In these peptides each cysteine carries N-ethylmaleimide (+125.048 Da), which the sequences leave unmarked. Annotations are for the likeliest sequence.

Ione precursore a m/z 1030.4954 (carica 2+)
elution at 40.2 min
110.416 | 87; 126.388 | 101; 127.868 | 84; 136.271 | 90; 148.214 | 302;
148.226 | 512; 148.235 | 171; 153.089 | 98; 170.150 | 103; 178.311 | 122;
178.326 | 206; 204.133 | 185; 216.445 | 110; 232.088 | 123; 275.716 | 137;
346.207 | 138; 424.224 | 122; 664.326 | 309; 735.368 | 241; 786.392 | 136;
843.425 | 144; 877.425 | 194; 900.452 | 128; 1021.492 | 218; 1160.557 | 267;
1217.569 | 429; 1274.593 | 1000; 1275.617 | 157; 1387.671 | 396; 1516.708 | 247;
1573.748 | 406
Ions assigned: 204.133 -> y2, 346.207 -> y4, 664.326 -> y8, 735.368 -> y9, 877.425 -> y11, 1160.557 -> y14, 1217.569 -> y15, 1274.593 -> y16, 1387.671 -> y17, 1516.708 -> y18, 1573.748 -> y19, 786.392 -> b9, 843.425 -> b10, 900.452 -> b11, 1021.492 -> parent-H2O++
Match: LSSGAAGELGGPADAAAGSSSAAGK
Chance of being right: 90%
Modifications: none
Precursor mass error: -2.7 ppm
Matched intensity: 64%
Source protein: HECT-type E3 ubiquitin transferase (AAT19DRAFT_9253, A0A2T0AJJ2)
Location: 812-836
Organism: Rhodotorula toruloides
Stretches of unproven order: L1-A6, P12-D14, G18-S21, G24-K25

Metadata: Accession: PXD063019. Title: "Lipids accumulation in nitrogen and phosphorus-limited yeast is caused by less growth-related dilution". Species in the dataset: Yarrowia lipolytica and Rhodotorula toruloides. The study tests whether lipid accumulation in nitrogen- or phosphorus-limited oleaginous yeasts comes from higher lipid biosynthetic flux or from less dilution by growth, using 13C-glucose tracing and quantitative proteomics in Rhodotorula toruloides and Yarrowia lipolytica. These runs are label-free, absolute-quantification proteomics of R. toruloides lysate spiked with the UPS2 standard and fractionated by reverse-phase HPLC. Sample details: strain: IFO0880; material: cells; method: label-free data-dependent acquisition, Orbitrap Fusion Lumos. Protein cleavage by trypsin. Fragmentation = HCD.